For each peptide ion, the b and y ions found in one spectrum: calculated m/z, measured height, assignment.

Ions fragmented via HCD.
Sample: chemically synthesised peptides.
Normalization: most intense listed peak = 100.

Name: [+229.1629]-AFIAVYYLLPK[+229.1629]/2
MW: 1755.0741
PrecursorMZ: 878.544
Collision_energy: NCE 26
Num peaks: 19
301.207 8 b1
376.276 4 y1
448.276 11 b2
473.328 100 y2
561.360 18 b3
586.413 23 y3
632.397 19 b4
699.497 13 y4
731.465 34 b5
862.560 17 y5
894.529 24 b6
1025.623 23 y6
1057.592 19 b7
1124.692 9 y7
1170.676 29 b8
1195.729 14 y8
1283.760 40 b9
1308.813 5 y9
1455.881 4 y10

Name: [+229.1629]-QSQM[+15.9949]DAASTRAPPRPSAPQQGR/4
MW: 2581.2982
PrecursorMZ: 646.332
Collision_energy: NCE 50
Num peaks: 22
175.119 47 y1
232.140 11 y2
293.159 7 y5(2+)
328.677 14 y6(2+)
358.229 70 b1
360.199 7 y3
445.261 47 b2
473.264 11 y13(3+)
488.258 9 y4
506.946 5 y14(3+)
547.297 6 y10(2+)
559.636 7 y16(3+)
573.319 45 b3
583.315 14 y17(3+)
585.310 57 y5
595.823 42 y11(2+)
621.658 5 y18(3+)
631.342 26 y12(2+)
656.347 27 y6
743.379 24 y7
840.432 100 y8
874.469 6 y17(2+)

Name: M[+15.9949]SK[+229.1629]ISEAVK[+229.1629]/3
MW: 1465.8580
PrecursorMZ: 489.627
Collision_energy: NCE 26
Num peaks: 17
273.694 3 y3(2+)
296.670 7 b3(2+)
353.212 30 b4(2+)
376.276 100 y1
381.732 5 y5(2+)
396.728 12 b5(2+)
438.274 7 y6(2+)
461.249 29 b6(2+)
475.344 75 y2
496.768 45 b7(2+)
546.302 17 b8(2+)
546.381 63 y3
592.333 20 b3
675.424 19 y4
705.417 12 b4
762.456 35 y5
875.540 3 y6

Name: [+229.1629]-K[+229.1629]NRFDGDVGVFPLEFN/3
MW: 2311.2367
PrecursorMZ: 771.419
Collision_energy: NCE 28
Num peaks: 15
133.061 9 y1
280.129 19 y2
409.172 2 y3
560.337 8 b5(2+)
619.309 19 y5
646.362 10 b7(2+)
695.896 3 b8(2+)
724.407 7 b9(2+)
766.377 8 y6
773.941 42 b10(2+)
847.475 100 b11(2+)
896.001 3 b12(2+)
952.543 22 b13(2+)
1017.065 51 b14(2+)
1090.599 5 b15(2+)

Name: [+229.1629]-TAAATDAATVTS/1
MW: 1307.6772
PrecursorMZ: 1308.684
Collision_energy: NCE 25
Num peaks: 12
331.218 9 b1
402.255 13 b2
473.292 22 b3
544.329 28 b4
645.377 21 b5
760.404 96 b6
831.441 49 b7
902.478 100 b8
978.474 2 y11
1003.526 79 b9
1102.594 84 b10
1203.642 60 b11

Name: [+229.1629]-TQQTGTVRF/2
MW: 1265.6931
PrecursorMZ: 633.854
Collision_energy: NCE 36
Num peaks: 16
166.086 9 y1
322.187 12 y2
331.218 36 b1
421.256 11 y3
459.276 33 b2
522.303 6 y4
551.314 86 b8(2+)
579.325 20 y5
587.335 52 b3
680.373 27 y6
688.383 33 b4
745.404 45 b5
808.431 29 y7
846.452 100 b6
936.490 62 y8
945.520 45 b7

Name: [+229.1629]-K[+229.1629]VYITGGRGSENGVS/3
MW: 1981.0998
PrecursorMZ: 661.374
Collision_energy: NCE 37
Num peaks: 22
106.050 12 y1
205.118 8 y2
294.218 50 b1(2+)
343.752 56 b2(2+)
425.284 100 b3(2+)
481.826 27 b4(2+)
532.349 18 b5(2+)
560.860 6 b6(2+)
587.428 18 b1
589.371 11 b7(2+)
667.421 6 b8(2+)
686.497 5 b2
803.969 8 b11(2+)
849.560 4 b3
860.991 25 b12(2+)
889.502 51 b13(2+)
919.423 13 y10
962.644 4 b4
1020.470 30 y11
1133.555 15 y12
1296.618 13 y13
1395.686 9 y14

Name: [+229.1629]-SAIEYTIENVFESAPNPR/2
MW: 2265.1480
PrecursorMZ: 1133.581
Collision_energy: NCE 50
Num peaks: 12
175.119 20 y1
272.172 23 y2
317.202 100 b1
386.215 1 y3
388.239 92 b2
483.267 9 y4
501.323 32 b3
554.305 3 y5
630.366 39 b4
641.337 4 y6
793.429 10 b5
894.477 7 b6

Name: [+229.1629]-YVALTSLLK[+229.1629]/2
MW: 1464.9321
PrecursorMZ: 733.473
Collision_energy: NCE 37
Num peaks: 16
376.276 82 y1
393.234 100 b1
489.360 45 y2
492.302 75 b2
563.339 84 b3
602.444 20 y3
676.423 53 b4
689.476 44 y4
777.471 33 b5
790.524 61 y5
864.503 29 b6
903.608 38 y6
974.645 58 y7
977.587 20 b7
1073.713 44 y8
1090.671 22 b8

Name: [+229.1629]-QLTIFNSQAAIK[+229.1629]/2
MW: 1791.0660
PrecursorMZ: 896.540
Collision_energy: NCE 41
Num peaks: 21
358.229 100 b1
376.276 66 y1
471.313 52 b2
489.360 27 y2
560.397 24 y3
572.361 72 b3
631.434 19 y4
685.445 36 b4
759.493 5 y5
832.513 17 b5
846.525 10 y6
946.556 11 b6
960.568 7 y7
1033.588 7 b7
1107.636 7 y8
1161.646 6 b8
1220.720 2 y9
1232.684 5 b9
1303.721 4 b10
1321.768 2 y10
1434.852 1 y11

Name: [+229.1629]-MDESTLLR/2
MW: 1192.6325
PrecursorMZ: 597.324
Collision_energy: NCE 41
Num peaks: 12
175.119 100 y1
288.203 6 y2
361.211 9 b1
401.287 5 y3
476.238 28 b2
502.335 3 y4
605.280 20 b3
692.312 26 b4
718.409 27 y6
793.360 36 b5
833.436 10 y7
906.444 12 b6

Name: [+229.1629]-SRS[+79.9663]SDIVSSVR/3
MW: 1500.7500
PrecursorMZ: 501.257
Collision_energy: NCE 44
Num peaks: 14
175.119 100 y1
237.155 40 b2(2+)
274.187 9 y2
317.202 11 b1
320.654 8 b3(2+)
361.219 13 y3
421.684 48 b5(2+)
448.251 71 y4
473.303 7 b2
478.226 7 b6(2+)
547.320 54 y5
660.404 43 y6
775.431 6 y7
862.463 6 y8

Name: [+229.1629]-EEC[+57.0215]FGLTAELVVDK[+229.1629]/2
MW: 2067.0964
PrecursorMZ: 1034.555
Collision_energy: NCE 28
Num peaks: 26
359.213 15 b1
376.276 100 y1
488.255 17 b2
491.303 25 y2
590.371 26 y3
648.286 12 b3
689.440 13 y4
795.354 14 b4
802.524 12 y5
852.376 8 b5
931.566 7 y6
965.460 17 b6
1002.603 13 y7
1066.508 9 b7
1103.651 14 y8
1137.545 5 b8
1216.735 2 y9
1266.587 9 b9
1273.756 6 y10
1379.671 5 b10
1420.825 2 y11
1478.740 7 b11
1577.808 3 b12
1580.856 3 y12
1692.835 10 b13
1709.898 2 y13